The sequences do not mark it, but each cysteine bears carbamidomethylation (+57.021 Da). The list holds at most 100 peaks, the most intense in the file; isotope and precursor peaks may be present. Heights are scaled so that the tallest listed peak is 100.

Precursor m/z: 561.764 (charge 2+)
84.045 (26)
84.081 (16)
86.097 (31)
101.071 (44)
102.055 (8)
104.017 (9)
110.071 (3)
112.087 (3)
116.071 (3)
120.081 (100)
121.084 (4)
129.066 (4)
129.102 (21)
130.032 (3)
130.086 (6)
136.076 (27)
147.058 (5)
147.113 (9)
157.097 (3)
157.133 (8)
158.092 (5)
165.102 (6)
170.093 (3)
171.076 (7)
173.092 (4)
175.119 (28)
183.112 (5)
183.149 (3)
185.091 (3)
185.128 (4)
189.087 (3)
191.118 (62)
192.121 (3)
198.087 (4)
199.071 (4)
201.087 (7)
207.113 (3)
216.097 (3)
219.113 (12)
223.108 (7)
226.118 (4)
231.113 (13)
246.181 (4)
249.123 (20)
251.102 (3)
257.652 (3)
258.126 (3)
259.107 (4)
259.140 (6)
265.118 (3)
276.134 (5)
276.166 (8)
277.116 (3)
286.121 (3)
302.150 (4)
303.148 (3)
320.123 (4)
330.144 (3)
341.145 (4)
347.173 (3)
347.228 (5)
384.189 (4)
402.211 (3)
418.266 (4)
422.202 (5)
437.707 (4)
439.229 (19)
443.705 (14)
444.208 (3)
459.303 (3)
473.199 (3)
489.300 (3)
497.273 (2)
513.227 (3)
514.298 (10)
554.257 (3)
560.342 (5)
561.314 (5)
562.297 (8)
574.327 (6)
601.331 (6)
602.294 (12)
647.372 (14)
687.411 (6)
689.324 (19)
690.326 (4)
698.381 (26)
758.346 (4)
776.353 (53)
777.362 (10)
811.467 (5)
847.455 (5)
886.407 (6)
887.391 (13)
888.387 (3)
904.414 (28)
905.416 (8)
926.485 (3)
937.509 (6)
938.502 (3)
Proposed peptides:
1) AFQSSYYTR (prob. 0.99)
Calculated monoisotopic mass: 1121.5142 Da
Backbone bonds with an ion: 7 of 8
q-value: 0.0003
Stretches of unproven order: A1-F2
Identified fragments: [(84.045, "imm. Q-NH3"), (101.071, "imm. Q"), (112.087, "imm. R-NH3"), (120.081, "imm. F"), (121.084, "imm. F iso1"), (136.076, "imm. Y"), (158.092, "y1-NH3"), (175.119, "y1"), (191.118, "a2"), (192.121, "a2 iso1"), (198.087, "internal QS-H2O"), (216.097, "internal QS"), (219.113, "b2"), (223.108, "internal SY-CO"), (251.102, "internal SY"), (259.140, "y2-NH3"), (265.118, "internal YT"), (276.134, "internal FQ"), (276.166, "y2"), (330.144, "b3-NH3"), (347.173, "b3"), (422.202, "y3-NH3"), (439.229, "y3"), (443.705, "y7-H2O^2+"), (444.208, "y7-H2O^2+ iso1"), (602.294, "y4"), (689.324, "y5"), (690.326, "y5 iso1"), (758.346, "y6-H2O"), (776.353, "y6"), (777.362, "y6 iso1"), (886.407, "y7-H2O"), (887.391, "y7-NH3"), (888.387, "y7-NH3 iso1"), (904.414, "y7"), (905.416, "y7 iso1")]

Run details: Protease for the digest: trypsin. Data were collected with HCD fragmentation on Q Exactive.